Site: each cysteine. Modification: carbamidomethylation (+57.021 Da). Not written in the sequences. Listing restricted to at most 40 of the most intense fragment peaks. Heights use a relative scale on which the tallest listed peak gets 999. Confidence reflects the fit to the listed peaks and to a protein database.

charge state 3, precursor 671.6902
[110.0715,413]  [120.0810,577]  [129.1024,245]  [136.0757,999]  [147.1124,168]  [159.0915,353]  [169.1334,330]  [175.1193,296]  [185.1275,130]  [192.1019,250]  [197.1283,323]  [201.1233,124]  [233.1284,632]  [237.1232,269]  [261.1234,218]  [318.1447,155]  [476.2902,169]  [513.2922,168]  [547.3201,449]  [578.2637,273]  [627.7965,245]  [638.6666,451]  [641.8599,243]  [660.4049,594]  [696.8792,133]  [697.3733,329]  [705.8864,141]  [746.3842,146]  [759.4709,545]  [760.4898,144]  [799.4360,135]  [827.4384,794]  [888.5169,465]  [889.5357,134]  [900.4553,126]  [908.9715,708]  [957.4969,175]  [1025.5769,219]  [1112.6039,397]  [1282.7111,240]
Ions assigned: 110.07 (imm H), 136.08 (imm Y), 159.09 (imm W), 169.13 (a2), 175.12 (y1), 185.13 (internal-IA), 197.13 (b2), 201.12 (internal-LS), 233.13 (internal-PY-CO), 261.12 (internal-PY), 318.14 (internal-PYG), 513.29 (y9(2+)), 547.32 (y5), 627.80 (b11(2+)), 638.67 (y17(3+)), 641.86 (y12(2+)), 660.40 (y6), 696.88 (y13-H2O(2+)), 697.37 (y13-NH3(2+)), 705.89 (y13(2+)), 759.47 (y7), 827.44 (y15(2+)), 888.52 (y8), 900.46 (y16-NH3(2+)), 908.97 (y16(2+)), 957.50 (y17(2+)), 1025.58 (y9), 1112.60 (y10), 1282.71 (y12)
Peptide: VPYGWQGLSHEVIASTLR 99%
Chemical formula: C92H141N25O26; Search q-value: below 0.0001; Protein: Alpha-N-acetylgalactosaminide alpha-2,6-sialyltransferase 2 (St6galnac2, P70277); Location: 109-126; Residues the ladder does not order: G4-W5, G7-L8, A14-L17

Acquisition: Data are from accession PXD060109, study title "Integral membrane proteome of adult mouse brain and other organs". organism=Mus musculus. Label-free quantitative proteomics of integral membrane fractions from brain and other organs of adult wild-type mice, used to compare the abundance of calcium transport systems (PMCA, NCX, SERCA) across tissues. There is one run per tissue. Conditions of this sample: genotype: wild type; material: kidney; extract: integral membrane fraction (carbonate-extracted); time: adult. Peptides were generated by digestion with trypsin.